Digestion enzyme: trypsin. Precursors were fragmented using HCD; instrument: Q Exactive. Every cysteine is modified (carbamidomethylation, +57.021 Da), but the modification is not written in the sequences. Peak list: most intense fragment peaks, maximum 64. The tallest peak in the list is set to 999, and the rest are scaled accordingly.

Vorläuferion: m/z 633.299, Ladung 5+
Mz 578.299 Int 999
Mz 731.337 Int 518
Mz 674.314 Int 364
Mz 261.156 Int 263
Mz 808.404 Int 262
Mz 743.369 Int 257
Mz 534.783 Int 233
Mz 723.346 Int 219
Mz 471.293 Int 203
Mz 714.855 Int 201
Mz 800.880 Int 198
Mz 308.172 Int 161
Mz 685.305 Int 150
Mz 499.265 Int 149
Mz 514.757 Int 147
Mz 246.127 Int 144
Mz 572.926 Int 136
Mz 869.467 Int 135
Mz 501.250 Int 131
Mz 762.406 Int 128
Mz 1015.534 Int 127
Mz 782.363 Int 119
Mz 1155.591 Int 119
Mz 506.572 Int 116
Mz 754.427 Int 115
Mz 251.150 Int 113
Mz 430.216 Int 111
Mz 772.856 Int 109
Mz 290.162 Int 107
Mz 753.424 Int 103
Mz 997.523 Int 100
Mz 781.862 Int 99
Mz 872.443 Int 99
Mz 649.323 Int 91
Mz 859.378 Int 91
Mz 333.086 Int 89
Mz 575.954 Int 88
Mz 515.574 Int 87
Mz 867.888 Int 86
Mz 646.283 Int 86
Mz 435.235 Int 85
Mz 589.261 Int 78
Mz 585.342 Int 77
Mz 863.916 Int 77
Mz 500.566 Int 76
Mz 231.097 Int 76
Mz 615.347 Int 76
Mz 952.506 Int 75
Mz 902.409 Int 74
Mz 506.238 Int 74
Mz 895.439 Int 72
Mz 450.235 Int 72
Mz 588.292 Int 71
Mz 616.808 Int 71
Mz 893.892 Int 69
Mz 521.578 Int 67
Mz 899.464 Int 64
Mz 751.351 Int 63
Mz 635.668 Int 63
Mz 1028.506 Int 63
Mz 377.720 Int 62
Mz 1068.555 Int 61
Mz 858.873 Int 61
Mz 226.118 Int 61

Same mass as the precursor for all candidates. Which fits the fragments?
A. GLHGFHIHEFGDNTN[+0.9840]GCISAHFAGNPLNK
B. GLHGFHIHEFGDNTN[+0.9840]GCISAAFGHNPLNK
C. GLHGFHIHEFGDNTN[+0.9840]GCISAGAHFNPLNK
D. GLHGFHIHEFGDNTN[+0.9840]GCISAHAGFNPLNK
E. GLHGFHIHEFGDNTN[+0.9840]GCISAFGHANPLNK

Candidate C: GLHGFHIHEFGDNTN[+0.9840]GCISAGAHFNPLNK. The matched b and y ions number 26 for A, 26 for B, 28 for C, 26 for D and 26 for E.

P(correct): 98%
Peak labels: 261.16 y2 +NK, 471.29 y4 +PL, 585.34 y5 +N, 869.47 y7 +HF, 435.24 y7^2+, 997.52 y9 +GA, 499.27 y9^2+, 1068.56 y10 +A, 534.78 y10^2+, 1155.59 y11 +S, 578.30 y11^2+, 714.86 y13^2+ +CI, 743.37 y14^2+ +G, 800.88 y15^2+ +N[+0.9840], 308.17 b3 +GLH, 649.32 b6 +GFH, 762.41 b7 +I, 899.46 b8 +H, 450.24 b8^2+, 1028.51 b9 +E, 514.76 b9^2+, 588.29 b10^2+ +F, 616.81 b11^2+ +G, 674.31 b12^2+ +D, 731.34 b13^2+ +N, 781.86 b14^2+ +T, 521.58 b14^3+, 867.89 b16^2+ +N[+0.9840]G, 290.16 b3-18, 772.86 b14-18^2+, 858.87 b16-18^2+, 859.38 b16-17^2+, 251.15 LH internal, 333.09 N[+0.9840]GC internal, 782.36 b14^2+ isotope